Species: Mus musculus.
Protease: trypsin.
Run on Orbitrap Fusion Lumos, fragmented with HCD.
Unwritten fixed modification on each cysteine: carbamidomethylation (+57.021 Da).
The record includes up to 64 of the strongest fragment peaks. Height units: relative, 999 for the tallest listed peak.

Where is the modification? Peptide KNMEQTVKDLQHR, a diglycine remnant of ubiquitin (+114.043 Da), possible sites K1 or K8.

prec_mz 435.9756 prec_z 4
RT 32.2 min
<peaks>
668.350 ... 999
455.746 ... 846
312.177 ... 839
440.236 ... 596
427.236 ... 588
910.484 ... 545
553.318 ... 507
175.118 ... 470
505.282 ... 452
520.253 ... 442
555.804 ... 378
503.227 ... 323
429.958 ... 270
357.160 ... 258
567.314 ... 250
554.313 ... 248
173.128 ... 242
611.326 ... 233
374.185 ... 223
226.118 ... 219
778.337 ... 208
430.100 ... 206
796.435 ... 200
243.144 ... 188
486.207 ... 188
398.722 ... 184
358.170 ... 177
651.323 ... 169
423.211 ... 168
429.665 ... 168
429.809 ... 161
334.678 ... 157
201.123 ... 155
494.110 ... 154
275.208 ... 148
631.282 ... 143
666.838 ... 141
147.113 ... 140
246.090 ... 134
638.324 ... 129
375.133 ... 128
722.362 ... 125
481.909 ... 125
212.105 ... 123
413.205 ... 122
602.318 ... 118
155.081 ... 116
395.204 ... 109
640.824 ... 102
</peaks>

Answer: K8 (KNMEQTVK(gg)DLQHR). The modification must be on K8, not on K1, to fit y6(2+) at 455.746, y7(2+) at 505.282 and y6 at 910.484.

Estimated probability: 99%
Assignments: 173.13 (internal TV-CO), 175.12 (y1), 201.12 (internal TV), 212.11 (y3-NH3(2+)), 226.12 (b2-NH3), 243.14 (b2), 246.09 (internal NM), 312.18 (y2), 334.68 (y5(2+)), 357.16 (b3-NH3), 358.17 (internal K(gg)D), 374.19 (b3), 375.13 (internal NME), 423.21 (y3-NH3), 440.24 (y3), 455.75 (y6(2+)), 486.21 (b4-NH3), 503.23 (b4), 505.28 (y7(2+)), 553.32 (y4), 555.80 (y8(2+)), 611.33 (y9-NH3(2+)), 631.28 (b5), 651.32 (b10(2+)), 668.35 (y5), 910.48 (y6)